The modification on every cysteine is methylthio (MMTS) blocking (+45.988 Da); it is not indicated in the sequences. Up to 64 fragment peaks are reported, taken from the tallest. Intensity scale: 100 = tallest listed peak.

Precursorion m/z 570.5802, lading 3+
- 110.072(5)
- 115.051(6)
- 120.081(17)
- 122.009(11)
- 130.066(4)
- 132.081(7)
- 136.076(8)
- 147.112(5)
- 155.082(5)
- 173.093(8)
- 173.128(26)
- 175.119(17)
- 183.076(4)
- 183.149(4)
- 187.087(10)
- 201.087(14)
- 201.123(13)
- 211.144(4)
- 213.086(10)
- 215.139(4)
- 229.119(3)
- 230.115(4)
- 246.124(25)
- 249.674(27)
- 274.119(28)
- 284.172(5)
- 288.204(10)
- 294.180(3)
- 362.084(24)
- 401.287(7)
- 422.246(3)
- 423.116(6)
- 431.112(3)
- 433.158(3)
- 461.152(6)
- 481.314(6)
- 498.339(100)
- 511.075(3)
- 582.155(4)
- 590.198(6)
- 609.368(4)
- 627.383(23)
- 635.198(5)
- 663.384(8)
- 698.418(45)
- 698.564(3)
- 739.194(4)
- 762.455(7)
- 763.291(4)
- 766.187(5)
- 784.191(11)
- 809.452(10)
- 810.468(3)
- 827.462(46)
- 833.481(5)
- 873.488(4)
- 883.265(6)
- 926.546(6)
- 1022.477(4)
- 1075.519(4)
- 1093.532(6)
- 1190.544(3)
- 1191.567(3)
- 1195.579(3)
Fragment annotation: internal EA-CO = 173.093, y1 = 175.119, internal EA-H2O = 183.076, internal PI-CO = 183.149, internal EA = 201.087, internal VE-CO = 201.123, internal PI = 211.144, internal PD = 213.086, internal VE = 229.119, a2 = 246.124, y4^2 = 249.674, b2 = 274.119, y2 = 288.204, internal CPD = 362.084, y3 = 401.287, b3 = 423.116, internal PDCV = 461.152, y4-NH3 = 481.314, y4 = 498.339, internal PDCVE = 590.198, y5-H2O = 609.368, y5 = 627.383, b5 = 635.198, y6 = 698.418, b6-H2O = 766.187, b6 = 784.191, y7-H2O = 809.452, y7 = 827.462, b7 = 883.265, y9 = 1075.519, y10 = 1190.544
Hits:
1) SWCPDCVEAEPIIR [almost certain]
Modifications: only the fixed ones; Elemental formula: C72H112N18O22S4; Theoretical neutral mass: 1708.7081 Da; Error: +6.2 ppm; Observed mass: 1708.719 Da; Stretches of unproven order: S1-W2

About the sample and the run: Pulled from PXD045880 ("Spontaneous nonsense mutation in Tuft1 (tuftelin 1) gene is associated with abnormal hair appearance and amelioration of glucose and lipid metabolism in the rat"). The analysed material came from Rattus norvegicus. Sample details: strain: BXH6 recombinant inbred; material: liver; genotype: Tuft1 nonsense mutant. Digest: trypsin. Fragmentation was carried out by HCD, with Orbitrap Exploris 480 as the instrument.